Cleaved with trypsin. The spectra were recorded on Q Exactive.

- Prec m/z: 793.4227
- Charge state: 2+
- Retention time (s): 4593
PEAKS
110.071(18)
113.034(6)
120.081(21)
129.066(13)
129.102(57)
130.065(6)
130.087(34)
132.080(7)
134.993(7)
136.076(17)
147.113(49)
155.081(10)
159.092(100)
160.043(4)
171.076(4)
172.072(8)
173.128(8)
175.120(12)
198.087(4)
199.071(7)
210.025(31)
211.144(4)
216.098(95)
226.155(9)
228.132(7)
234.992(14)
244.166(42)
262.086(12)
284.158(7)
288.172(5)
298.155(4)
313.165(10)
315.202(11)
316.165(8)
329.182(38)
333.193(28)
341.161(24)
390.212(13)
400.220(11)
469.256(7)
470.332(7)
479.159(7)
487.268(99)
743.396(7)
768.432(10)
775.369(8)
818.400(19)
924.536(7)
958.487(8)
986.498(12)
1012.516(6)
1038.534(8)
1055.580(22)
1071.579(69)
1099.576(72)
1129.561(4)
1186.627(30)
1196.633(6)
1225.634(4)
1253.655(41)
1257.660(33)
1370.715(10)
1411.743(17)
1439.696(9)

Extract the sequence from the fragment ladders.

The precursor at m/z 793.4227 with charge 2+ has a neutral mass of 1584.831 Da.

Reading the y ions from the C-terminus, with water plus a proton (19.018) as the start:
y1 147.113: +128.095 = K
y2 333.193: +186.080 = W
y3 390.212: +57.019 = G
y4 487.268: +97.056 = P
y? 768.432: +281.164 = residues left unassigned
y? 924.536: +156.104 = R
y? 1055.580: +131.044 = M
y? 1186.627: +131.047 = M
y? 1257.660: +71.033 = A
What remains between the final y ion and the whole peptide (MH+)? 328.18 = residues left unassigned

b series, N-terminal residue first, counted from a proton (1.007):
b2 216.098: +215.091 = a gap that may be N + T, or Q + S (this step gives no order)
b3 329.182: +113.084 = L/I
b4 400.220: +71.038 = A
b? 818.400: +418.180 = residues left unassigned
b? 986.498: +168.098 = a gap that may be A + P (this step gives no order)
b? 1099.576: +113.078 = L/I
b? 1196.633: +97.057 = P
b? 1253.655: +57.022 = G
Going from the last b ion to the whole peptide (MH+ minus water): 314.17 = a gap that may be K + W (this step gives no order)

From these steps alone: (215.091 Da)LAMMR(168.098 Da)LPGWK. L is written for L/I.

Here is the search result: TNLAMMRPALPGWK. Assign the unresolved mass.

- TN: calculated 215.091, observed 215.091
- PA: calculated 168.090, observed 168.098
The peptide's calculated mass is 1584.827 Da.

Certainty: 0.99
Ions assigned: y1-H2O = 129.102, y1-NH3 = 130.087, y1 = 147.113, PG internal = 155.081, W immonium = 159.092, b2-H2O = 198.087, b2-NH3 = 199.071, LP internal = 211.144, b2 = 216.098, NL internal = 228.132, y2-NH3 = 316.165, b3 = 329.182, y2 = 333.193, PGW internal = 341.161, y3 = 390.212, b4 = 400.220, y4-H2O = 469.256, y4 = 487.268, y7 = 768.432, b7 = 818.400, y8 = 924.536, b9 = 986.498, y9 = 1055.580, a10 = 1071.579, b10 = 1099.576, y10 = 1186.627, b11 = 1196.633, b12 = 1253.655, y11 = 1257.660